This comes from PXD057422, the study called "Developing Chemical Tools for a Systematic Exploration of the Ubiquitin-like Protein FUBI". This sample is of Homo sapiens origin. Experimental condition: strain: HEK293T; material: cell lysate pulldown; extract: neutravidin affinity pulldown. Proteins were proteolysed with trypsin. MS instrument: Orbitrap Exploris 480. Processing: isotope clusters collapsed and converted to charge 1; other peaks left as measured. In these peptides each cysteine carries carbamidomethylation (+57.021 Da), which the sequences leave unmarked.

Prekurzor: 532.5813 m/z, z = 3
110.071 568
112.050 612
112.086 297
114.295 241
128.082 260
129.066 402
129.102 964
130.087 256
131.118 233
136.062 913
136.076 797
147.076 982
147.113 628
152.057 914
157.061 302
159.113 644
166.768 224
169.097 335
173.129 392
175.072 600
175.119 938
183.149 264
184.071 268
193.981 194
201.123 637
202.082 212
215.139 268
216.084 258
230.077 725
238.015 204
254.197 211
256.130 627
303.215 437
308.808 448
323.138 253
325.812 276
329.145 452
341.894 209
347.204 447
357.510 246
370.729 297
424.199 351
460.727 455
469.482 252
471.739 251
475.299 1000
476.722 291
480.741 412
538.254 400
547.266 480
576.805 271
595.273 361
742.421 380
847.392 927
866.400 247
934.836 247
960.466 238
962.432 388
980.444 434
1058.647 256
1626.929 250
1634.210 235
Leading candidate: SSSLDSDEDLDTAIK
Certainty: unlikely, 25%
Also possible: KGEP[Oxidation]GMHGAP[Oxidation]GPM[Oxidation]GPK [unlikely, 5%]; other [likely, 70%]
Neutral mass: 1594.722 Da
Interpreted peaks (first sequence):
147.11 → y1
175.07 → b2
129.10 → y1-H2O
130.09 → y1-NH3
157.06 → b2-H2O
147.08 → a2